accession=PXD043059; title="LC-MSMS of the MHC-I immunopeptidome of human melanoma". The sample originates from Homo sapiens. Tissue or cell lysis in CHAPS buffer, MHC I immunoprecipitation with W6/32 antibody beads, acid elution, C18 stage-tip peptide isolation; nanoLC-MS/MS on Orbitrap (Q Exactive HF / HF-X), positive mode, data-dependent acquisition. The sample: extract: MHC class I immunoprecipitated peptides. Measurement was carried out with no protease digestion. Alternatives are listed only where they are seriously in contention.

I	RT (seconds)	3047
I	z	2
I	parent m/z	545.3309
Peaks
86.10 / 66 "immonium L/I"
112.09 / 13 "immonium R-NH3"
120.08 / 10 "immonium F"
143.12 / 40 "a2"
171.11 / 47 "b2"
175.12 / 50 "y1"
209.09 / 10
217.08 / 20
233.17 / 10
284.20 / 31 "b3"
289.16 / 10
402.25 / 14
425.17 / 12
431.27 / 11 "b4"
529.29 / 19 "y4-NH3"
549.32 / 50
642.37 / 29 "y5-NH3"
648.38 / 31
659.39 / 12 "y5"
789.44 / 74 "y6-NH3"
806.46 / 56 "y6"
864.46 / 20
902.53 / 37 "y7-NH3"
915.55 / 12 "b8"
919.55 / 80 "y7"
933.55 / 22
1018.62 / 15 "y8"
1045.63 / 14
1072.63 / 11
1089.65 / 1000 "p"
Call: AVIFINTRR, probability 50% or AVIFLNTRR, probability 50%
These differ only by I and L, which have the same mass.
Likely co-fragmented peptide: EPSEVFINR, charge 2, m/z 545.78; its peaks: 289.16 y2; 402.25 y3; 549.32 y4; 648.38 y5; 864.46 y7